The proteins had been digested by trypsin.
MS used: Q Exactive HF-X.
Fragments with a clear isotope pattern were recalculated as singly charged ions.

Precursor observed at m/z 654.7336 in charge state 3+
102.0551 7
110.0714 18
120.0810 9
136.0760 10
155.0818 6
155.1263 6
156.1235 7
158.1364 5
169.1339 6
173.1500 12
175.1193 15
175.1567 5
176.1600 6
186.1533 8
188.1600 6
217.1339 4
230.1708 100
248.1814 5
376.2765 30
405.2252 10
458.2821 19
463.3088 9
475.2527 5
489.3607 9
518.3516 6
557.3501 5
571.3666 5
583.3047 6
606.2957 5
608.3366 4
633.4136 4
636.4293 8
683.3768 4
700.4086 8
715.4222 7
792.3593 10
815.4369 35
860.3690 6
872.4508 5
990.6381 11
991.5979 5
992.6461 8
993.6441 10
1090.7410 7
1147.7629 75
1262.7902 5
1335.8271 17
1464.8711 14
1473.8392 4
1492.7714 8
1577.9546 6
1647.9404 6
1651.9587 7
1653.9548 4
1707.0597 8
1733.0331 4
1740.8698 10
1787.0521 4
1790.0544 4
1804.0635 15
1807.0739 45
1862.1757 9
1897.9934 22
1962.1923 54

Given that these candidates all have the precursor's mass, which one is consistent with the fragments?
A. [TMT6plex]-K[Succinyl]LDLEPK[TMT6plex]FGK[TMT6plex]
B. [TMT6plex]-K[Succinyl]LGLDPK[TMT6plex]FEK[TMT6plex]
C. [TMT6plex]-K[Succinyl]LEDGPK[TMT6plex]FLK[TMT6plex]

Option C: [TMT6plex]-K[Succinyl]LEDGPK[TMT6plex]FLK[TMT6plex].

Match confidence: 90%
Marked peaks:
immonium E: 102.06
immonium F: 120.08
intact tag: 230.17
y1: 376.28
b1: 458.28
y2: 489.36
b2: 571.37
y3: 636.43
b3-NH3: 683.38
b3: 700.41
b4: 815.44
b5: 872.45
y5: 1090.74
y6: 1147.76
y7: 1262.79
b8: 1473.84
prec: 1962.19